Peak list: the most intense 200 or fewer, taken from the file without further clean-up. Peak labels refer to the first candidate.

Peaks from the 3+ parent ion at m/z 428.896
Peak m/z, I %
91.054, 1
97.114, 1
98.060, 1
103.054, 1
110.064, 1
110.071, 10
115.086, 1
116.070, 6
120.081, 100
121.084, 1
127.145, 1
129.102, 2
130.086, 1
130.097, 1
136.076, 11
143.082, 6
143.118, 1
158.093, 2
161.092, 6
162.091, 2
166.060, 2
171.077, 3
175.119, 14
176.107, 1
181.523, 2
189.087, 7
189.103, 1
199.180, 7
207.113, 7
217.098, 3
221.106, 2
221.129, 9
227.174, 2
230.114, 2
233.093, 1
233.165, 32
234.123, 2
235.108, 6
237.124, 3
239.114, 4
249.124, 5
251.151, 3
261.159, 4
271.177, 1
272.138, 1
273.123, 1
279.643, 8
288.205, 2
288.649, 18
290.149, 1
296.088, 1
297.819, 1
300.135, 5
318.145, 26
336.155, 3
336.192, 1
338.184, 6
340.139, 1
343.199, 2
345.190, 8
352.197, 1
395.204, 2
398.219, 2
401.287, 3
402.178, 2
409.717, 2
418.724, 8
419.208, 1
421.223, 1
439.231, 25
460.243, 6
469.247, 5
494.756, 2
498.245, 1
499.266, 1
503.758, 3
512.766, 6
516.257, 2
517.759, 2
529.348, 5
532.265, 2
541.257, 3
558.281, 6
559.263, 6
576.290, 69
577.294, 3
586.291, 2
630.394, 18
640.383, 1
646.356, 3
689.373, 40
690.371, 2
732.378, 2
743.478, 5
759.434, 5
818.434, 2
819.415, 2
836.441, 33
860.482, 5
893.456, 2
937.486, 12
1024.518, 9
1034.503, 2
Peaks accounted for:
175.119: y1
338.184: y2
439.231: y3
576.290: y4
288.649: y4++
689.373: y5
345.190: y5++
836.441: y6
418.724: y6++
937.486: y7
469.247: y7++
1024.518: y8
512.766: y8++
261.159: b2
158.093: y1-NH3
421.223: y3-H2O
558.281: y4-H2O
559.263: y4-NH3
279.643: y4-H2O++
818.434: y6-H2O
819.415: y6-NH3
409.717: y6-H2O++
460.243: y7-H2O++
503.758: y8-H2O++
233.165: a2
161.092: internal ST-CO
171.077: internal ST-H2O
189.087: internal ST
207.113: internal FS-CO
217.098: internal FS-H2O
221.129: internal TF-CO
235.108: internal FS
239.114: internal HT
249.124: internal TF
251.151: internal IH
318.145: internal FST-H2O
336.155: internal FST
352.197: internal IHT
398.219: internal FIH
402.178: internal HTY
499.266: internal TFIH
110.071: H immonium
120.081: F immonium
136.076: Y immonium
121.084: F immonium isotope
577.294: y4 isotope
690.371: y5 isotope
Rank 1: LFSTFIHTYR
Conf.: 0.99
Calculated mass: 1283.6663 Da | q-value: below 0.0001 | Order not fixed by the main ion series: L1-F2

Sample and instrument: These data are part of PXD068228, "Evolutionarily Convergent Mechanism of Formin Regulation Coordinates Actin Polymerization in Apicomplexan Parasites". Sample from Toxoplasma gondii ME49. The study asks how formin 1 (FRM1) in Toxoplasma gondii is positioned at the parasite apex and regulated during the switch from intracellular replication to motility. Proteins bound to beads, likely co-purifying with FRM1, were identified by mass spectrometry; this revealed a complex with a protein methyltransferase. Sample conditions: strain: ME49; extract: in-gel tryptic digest. Cleavage enzyme: trypsin. The data come from Orbitrap Eclipse.